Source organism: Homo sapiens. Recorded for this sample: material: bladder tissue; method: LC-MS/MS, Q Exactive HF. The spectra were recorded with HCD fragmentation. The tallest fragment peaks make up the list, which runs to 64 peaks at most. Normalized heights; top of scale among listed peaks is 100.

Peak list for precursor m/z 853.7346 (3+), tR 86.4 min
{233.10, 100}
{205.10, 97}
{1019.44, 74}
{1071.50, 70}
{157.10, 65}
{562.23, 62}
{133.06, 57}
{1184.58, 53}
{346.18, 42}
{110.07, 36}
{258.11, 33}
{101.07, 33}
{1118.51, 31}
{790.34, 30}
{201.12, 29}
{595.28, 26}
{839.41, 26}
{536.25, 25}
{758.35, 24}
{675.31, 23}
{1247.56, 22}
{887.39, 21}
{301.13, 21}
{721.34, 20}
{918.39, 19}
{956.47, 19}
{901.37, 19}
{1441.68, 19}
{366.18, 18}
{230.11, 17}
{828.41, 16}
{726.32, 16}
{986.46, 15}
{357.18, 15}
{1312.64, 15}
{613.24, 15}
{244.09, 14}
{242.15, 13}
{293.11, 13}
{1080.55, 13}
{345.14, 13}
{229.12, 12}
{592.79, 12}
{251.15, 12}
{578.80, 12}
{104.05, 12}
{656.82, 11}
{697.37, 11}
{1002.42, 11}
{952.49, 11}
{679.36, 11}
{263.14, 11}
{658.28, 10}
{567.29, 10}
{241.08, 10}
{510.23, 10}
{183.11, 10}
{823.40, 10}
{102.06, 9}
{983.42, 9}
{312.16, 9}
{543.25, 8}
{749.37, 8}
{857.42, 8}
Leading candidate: TMLITHMQDLQEVTQDLHYEN
Probability correct: 0.99
Precursor error: +1.5 ppm
Matched intensity: 79%
Backbone bonds with an ion: 15 of 20
Source protein: Septin-2 (SEPTIN2, Q15019)
Interpreted peaks: y1 at 133.06 | y4 at 562.23 | y5 at 675.31 | y6 at 790.34 | y7 at 918.39 | y8 at 1019.44 | y8^2+ at 510.23 | y9 at 1118.51 | y10 at 1247.56 | b2 at 233.10 | b3 at 346.18 | b6 at 697.37 | b7 at 828.41 | b8 at 956.47 | b9 at 1071.50 | b9^2+ at 536.25 | b10 at 1184.58 | b10^2+ at 592.79 | b11 at 1312.64 | b11^2+ at 656.82 | b12 at 1441.68 | b12^2+ at 721.34 | y2-18 at 244.09 | y5-17 at 658.28 | y7-17 at 901.37 | y8-17 at 1002.42 | b6-18 at 679.36 | a2 at 205.10 | VT-18 internal at 183.11 | VT internal at 201.12 | DL internal at 229.12 | TQ internal at 230.11 | LQ internal at 242.15 | LH internal at 251.15 | QE internal at 258.11 | YE internal at 293.11 | HY internal at 301.13 | TQD internal at 345.14 | QDL internal at 357.18 | DLH internal at 366.18 | LHYE internal at 543.25 | Q immonium at 101.07 | E immonium at 102.06 | M immonium at 104.05 | H immonium at 110.07